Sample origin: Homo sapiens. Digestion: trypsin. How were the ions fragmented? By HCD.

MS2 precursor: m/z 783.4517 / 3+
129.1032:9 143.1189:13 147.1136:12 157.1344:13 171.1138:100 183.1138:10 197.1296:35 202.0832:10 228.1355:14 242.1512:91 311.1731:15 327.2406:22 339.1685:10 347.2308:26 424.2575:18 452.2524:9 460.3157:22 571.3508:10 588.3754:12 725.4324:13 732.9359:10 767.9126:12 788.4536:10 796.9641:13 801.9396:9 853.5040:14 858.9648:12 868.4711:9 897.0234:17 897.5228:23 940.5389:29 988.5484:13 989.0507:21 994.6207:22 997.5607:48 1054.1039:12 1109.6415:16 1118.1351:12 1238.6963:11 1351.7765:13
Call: LGALNSSLQLLEDRLHQLSLK
ID confidence: 0.99
Close rivals: none close
Chemical formula: C103H178N30O32
Precursor mass error: +4.6 ppm
Intensity explained: 73%
Backbone bonds with an ion: 17 of 20
Neutral mass: 2347.333 Da
Fragment matches: 129.10 (y1-H2O), 143.12 (a2), 147.11 (y1), 171.11 (b2), 202.08 (internal NS), 228.14 (internal LN), 242.15 (b3), 347.23 (y3), 452.25 (b5-NH3), 460.32 (y4), 571.35 (y5-NH3), 588.38 (y5), 725.43 (y6), 732.94 (y12++), 788.45 (y13-NH3++), 796.96 (y13++), 853.50 (y14++), 897.02 (y15++), 897.52 (y15++ isotope), 940.54 (y16++), 988.55 (y17-H2O++), 989.05 (y17-NH3++), 994.62 (y8), 1054.10 (y18++), 1109.64 (y9), 1118.14 (y20++), 1238.70 (y10), 1351.78 (y11)